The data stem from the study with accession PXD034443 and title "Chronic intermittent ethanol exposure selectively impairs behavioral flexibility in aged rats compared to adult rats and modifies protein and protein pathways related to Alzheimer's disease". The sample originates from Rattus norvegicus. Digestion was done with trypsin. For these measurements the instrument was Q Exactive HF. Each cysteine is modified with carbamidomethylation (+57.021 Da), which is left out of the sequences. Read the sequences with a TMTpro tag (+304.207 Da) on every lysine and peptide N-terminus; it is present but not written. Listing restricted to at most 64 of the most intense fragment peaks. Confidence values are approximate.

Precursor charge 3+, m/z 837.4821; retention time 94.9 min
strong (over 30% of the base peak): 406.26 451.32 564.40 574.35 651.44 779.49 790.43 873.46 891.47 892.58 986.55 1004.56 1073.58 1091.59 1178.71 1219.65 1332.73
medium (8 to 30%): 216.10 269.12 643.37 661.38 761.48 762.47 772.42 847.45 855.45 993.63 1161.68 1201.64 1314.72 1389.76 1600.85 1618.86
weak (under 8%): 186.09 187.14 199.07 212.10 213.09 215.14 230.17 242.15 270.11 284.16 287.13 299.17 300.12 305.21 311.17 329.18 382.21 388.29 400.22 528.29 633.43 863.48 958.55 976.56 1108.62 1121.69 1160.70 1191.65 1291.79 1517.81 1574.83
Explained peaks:
ion	m/z
int GQ	186.09
int TL-CO	187.14
int TL	215.14
int SQ	216.10
int QL	242.15
int GQT-H2O	269.12
int GQT	287.13
int QLG	299.17
whole tag	305.21
int LSQ-H2O	311.17
int LSQ	329.18
int LGQT	400.22
b1+	406.26
y1+	451.32
y2+	564.40
b3+	574.35
y3-H2O+	633.43
b4-H2O+	643.37
y3+	651.44
b4+	661.38
y4-H2O+	761.48
y4-NH3+	762.47
b5-H2O+	772.42
y4+	779.49
b5+	790.43
a6+	863.48
b6-H2O+	873.46
b6+	891.47
y5+	892.58
a7+	976.56
b7-H2O+	986.55
y6+	993.63
b7+	1004.56
b8-H2O+	1073.58
b8+	1091.59
y7+	1121.69
y8-H2O+	1160.70
y8-NH3+	1161.68
y8+	1178.71
a9+	1191.65
b9-H2O+	1201.64
b9+	1219.65
y9+	1291.79
b10-H2O+	1314.72
b10+	1332.73
b11+	1389.76
b12+	1517.81
b13-H2O+	1600.85
b13+	1618.86
Hits: {"TPASETLSQLGQTLQSLK": "very strong"}
Error: -0.2 ppm
Intensity explained: 93%
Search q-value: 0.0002
Protein match: Neuronal pentraxin-1 (Nptx1, P47971)
Position in protein: 124-141
Protein's organism: Rattus norvegicus
Order not fixed by the main ion series: P2-A3